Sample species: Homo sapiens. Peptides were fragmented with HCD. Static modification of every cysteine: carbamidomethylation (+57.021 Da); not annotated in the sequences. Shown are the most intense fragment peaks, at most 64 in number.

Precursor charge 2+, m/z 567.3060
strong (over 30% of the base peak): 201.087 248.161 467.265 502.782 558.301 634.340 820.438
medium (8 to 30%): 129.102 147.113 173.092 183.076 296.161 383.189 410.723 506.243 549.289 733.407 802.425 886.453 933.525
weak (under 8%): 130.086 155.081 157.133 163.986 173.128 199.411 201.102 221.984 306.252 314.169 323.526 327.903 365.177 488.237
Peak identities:
147.113 y1
248.161 y2
506.243 y4
634.340 y5
733.407 y6
820.438 y7
410.723 y7(2+)
933.525 y8
467.265 y8(2+)
502.782 y9(2+)
201.087 b2
314.169 b3
886.453 b8
129.102 y1-H2O
130.086 y1-NH3
488.237 y4-H2O
802.425 y7-H2O
183.076 b2-H2O
296.161 b3-H2O
383.189 b4-H2O
173.092 a2
558.301 precursor-H2O(2+)
Peptide matches:
- EALSVKEETK | 0.99
Elemental formula: C48H84N12O19
Theoretical neutral mass: 1132.5976 Da
Intensity explained: 91%
Cleavages seen: 8 of 9
From protein: Ran-specific GTPase-activating protein (RANBP1, P43487)
Species: Homo sapiens
Stretches of unproven order: none